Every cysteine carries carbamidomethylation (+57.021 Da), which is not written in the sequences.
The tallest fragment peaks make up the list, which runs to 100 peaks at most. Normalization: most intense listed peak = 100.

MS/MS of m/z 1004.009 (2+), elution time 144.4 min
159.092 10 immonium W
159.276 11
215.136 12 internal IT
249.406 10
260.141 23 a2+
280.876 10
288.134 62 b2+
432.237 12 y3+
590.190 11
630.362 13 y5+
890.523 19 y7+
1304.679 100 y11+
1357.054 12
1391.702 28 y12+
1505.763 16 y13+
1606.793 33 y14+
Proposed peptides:
1) TWITNSPMADLFVVWAR (confidence 99%)
Modifications: none
Theoretical neutral mass: 2006.0084 Da
Explained intensity: 86%
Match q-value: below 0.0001
From protein: Glutaryl-CoA dehydrogenase, mitochondrial (GCDH, Q92947)
Precursor neutral mass: 2006.003 Da
Order not fixed by the main ion series: T1-W2, P7-D10, L11-F12, W15-R17

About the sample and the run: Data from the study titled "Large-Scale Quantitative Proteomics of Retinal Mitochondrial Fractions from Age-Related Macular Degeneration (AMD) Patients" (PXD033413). The sample comes from Homo sapiens. Experimental condition: material: retinal pigment epithelium, organelle-enriched fraction; clinical group: no AMD (Minnesota Grading System stage 1). Protein digestion was performed with trypsin. Acquired on Orbitrap Fusion Lumos.